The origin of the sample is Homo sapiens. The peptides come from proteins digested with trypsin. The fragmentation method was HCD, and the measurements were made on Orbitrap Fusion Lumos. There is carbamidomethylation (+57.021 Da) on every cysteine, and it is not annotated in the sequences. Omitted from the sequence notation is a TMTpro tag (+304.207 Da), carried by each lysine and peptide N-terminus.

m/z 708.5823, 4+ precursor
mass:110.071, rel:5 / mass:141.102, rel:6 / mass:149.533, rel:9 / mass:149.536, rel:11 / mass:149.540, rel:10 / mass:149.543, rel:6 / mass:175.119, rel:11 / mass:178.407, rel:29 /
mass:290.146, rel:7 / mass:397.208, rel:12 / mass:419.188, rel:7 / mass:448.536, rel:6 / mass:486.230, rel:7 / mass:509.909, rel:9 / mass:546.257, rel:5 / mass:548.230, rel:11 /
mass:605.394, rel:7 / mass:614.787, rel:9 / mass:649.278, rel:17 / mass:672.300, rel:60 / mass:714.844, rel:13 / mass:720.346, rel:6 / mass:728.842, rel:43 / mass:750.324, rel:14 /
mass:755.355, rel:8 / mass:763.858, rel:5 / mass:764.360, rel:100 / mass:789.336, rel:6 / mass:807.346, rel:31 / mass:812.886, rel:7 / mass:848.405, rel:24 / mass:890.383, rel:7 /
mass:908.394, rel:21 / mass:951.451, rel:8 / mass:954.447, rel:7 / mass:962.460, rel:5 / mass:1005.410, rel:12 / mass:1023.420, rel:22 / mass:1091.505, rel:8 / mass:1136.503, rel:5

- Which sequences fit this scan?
  DNGEFSHHDLAPALDTGTTEEDR
Conf.: 99%
Also possible: n/a

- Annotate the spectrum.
  110.071 H immonium | 175.119 y1 | 290.146 y2 | 397.208 internal DLAP | 419.188 y3 | 448.536 b9(3+) | 486.230 b10(3+) | 509.909 b11(3+) | 546.257 b7(2+) | 548.230 y4 | 614.787 b8(2+) | 649.278 y5 | 672.300 b9(2+) | 720.346 b4 | 728.842 b10(2+) | 750.324 y6 | 755.355 b11-H2O(2+) | 764.360 b11(2+) | 789.336 y7-H2O | 807.346 y7 | 812.886 b12(2+) | 848.405 b13(2+) | 890.383 y8-H2O | 908.394 y8 | 954.447 b6 | 962.460 b15(2+) | 1005.410 y9-H2O | 1023.420 y9 | 1091.505 b7 | 1136.503 y10